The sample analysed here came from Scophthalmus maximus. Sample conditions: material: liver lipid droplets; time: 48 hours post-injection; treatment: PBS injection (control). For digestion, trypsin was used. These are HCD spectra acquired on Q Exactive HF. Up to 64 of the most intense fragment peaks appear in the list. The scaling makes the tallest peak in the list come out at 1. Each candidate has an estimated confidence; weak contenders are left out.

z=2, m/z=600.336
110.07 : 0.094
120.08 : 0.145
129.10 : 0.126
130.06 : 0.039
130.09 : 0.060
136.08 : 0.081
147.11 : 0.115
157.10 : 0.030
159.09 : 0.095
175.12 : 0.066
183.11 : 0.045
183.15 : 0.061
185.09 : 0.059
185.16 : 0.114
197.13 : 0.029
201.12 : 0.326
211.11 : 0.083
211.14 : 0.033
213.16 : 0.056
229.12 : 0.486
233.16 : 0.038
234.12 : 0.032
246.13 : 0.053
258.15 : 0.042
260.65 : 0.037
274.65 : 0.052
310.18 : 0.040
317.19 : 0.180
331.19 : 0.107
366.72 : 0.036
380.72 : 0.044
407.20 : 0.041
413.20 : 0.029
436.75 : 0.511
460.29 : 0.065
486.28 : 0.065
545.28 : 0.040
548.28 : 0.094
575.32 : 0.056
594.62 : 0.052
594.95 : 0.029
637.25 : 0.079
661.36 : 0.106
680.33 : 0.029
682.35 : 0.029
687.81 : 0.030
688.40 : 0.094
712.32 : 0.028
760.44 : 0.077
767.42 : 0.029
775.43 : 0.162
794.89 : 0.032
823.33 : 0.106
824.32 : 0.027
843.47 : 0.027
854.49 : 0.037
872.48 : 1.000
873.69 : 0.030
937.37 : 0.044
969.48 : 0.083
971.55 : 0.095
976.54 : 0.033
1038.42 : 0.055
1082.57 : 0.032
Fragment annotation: 175.12 = y1, 460.29 = y4, 575.32 = y5, 688.40 = y6, 775.43 = y7, 872.48 = y8, 436.75 = y8^2, 971.55 = y9, 486.28 = y9^2, 229.12 = b2, 211.11 = b2-H2O, 310.18 = b3-H2O, 201.12 = a2, 157.10 = internal PS-CO, 185.09 = internal PS, 197.13 = internal VP
Sequence: EVVPSLDTALR
Probability: 0.99
Mods: none
Molecular formula: C52H90N14O18
Calculated mass: 1198.6558 Da
Intensity explained: 52%
Bonds covered: 7 of 10
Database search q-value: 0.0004
Observed mass: 1198.657 Da